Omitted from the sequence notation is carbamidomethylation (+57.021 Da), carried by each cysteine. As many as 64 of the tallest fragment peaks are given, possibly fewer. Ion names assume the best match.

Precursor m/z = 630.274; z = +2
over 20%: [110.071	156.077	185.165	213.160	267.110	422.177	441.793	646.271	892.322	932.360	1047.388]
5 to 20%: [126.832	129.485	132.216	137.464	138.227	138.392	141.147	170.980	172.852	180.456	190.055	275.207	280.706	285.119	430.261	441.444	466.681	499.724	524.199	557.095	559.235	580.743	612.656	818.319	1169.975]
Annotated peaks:
156.077: y1+ +H
285.119: y2+ +E
422.177: y3+ +H
559.235: y4+ +H
646.271: y5+ +S
818.319: y7+ +GD
932.360: y8+ +N
466.681: y8++
1047.388: y9+ +D
524.199: y9++
580.743: y10++ +I
213.160: b2+ +VI
267.110: y2-H2O+
185.165: a2+
110.071: Imm-H
Assignment: VIDNGDSHHEH 0.99
Molecular formula: C51H74N18O20; Bond coverage: 9 of 10; Source protein: Diguanylate cyclase (GQ588_12120, A0A857DJ63); Residues: 39-49; Protein's organism: Dehalobacter restrictus; Observed mass: 1258.533 Da

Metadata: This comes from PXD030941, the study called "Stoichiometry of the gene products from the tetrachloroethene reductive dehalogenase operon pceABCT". Sampled organism(s): Dehalobacter restrictus. Digestion protease: trypsin. Acquisition details: instrument Orbitrap Exploris 480, fragmentation HCD.